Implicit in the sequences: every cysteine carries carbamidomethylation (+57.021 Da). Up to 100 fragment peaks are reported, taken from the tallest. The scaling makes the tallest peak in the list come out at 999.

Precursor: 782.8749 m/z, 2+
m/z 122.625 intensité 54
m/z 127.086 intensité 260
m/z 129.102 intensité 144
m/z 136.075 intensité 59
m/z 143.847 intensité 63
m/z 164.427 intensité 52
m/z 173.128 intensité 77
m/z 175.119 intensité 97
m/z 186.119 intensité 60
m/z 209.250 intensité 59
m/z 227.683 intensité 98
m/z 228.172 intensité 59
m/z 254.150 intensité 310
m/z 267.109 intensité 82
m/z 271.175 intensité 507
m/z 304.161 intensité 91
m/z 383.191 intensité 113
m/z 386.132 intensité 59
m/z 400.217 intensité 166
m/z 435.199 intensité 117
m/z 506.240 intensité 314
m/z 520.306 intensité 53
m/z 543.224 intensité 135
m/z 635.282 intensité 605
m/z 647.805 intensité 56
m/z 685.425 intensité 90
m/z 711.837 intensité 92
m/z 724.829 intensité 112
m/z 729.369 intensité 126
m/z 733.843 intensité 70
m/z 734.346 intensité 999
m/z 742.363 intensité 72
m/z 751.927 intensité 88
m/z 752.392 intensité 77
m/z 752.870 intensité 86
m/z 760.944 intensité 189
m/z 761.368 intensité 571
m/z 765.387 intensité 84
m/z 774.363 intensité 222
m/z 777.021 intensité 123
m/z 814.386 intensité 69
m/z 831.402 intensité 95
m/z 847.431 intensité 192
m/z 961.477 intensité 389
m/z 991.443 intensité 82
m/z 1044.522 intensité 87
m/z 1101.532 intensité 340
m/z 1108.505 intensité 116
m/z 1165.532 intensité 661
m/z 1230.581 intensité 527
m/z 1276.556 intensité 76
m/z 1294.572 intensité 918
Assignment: VK(carb)EGM(ox)NIVEAMER
Reliability: 65%
Also possible: (carb)-VKEGM(ox)NIVEAMER (25%)
These differ only in where the modification sits.
Protein: Peptidyl-prolyl cis-trans isomerase A (PPIA, P62937) | Protein positions: 132-144 | Precursor neutral mass: 1563.735 Da
Peak annotations under the best match: y1 at 175.119 | y2 at 304.161 | y3 at 435.199 | y4 at 506.240 | y5 at 635.282 | y6 at 734.346 | y7 at 847.431 | y8 at 961.477 | y9 at 1108.505 | y10 at 1165.532 | y11 at 1294.572 | b2 at 271.175 | b3 at 400.217 | b7 at 831.402 | y10-CH4SO at 1101.532 | y11-CH4SO at 1230.581 | y11-H2O at 1276.556 | y12-NH3++ at 724.829 | b2-NH3 at 254.150 | b3-NH3 at 383.191 | b7-NH3 at 814.386 | p-NH3++ at 774.363

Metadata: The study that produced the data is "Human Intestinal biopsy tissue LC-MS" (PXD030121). The sample analysed here came from Homo sapiens. Sample conditions: material: colon biopsy tissue; clinical group: severe ulcerative colitis; treatment: none (no infliximab history). The enzyme used for digestion was trypsin. Measured on Orbitrap Exploris 480 (HCD).